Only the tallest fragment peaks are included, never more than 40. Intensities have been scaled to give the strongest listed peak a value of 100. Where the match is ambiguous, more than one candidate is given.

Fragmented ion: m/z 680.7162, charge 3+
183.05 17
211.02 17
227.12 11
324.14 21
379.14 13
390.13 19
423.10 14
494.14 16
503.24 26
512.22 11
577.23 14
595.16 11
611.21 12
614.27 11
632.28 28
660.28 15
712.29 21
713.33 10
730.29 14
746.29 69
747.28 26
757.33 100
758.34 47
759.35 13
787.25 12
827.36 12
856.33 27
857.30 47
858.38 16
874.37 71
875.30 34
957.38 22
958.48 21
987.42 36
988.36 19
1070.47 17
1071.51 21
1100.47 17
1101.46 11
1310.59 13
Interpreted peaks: 390.13 is y3; 503.24 is y4; 632.28 is y5; 746.29 is y6; 874.37 is y7; 987.42 is y8; 494.14 is y8 2+; 1100.47 is y9; 1310.59 is y11; 730.29 is b7; 614.27 is y5-H2O; 856.33 is y7-H2O; 857.30 is y7-NH3; 712.29 is b7-H2O or y12 2+; 827.36 is b8 or y14 2+; 747.28 is y6 isotope; 858.38 is y7-NH3 isotope; 875.30 is y7 isotope; 988.36 is y8 isotope; 1101.46 is y9 isotope
Sequences that fit:
1. VSSLTELPLLIQNEINTR | 0.99
Molecular formula: C89H154N24O30; Calculated monoisotopic mass: 2039.1263 Da; Explained intensity: 56%; Protein: DUF1838 domain-containing protein (Tery_1992, Q113T1); Location: 210-227; Protein's organism: Trichodesmium erythraeum; Neutral mass: 2039.127 Da

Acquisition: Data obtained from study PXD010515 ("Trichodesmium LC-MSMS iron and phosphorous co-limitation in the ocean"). Biological source: Trichodesmium erythraeum IMS101. Recorded for this sample: strain: IMS101. The peptides result from digestion with trypsin. The instrument was Orbitrap Fusion. MS2 resolution: low (0.5 m/z tolerance).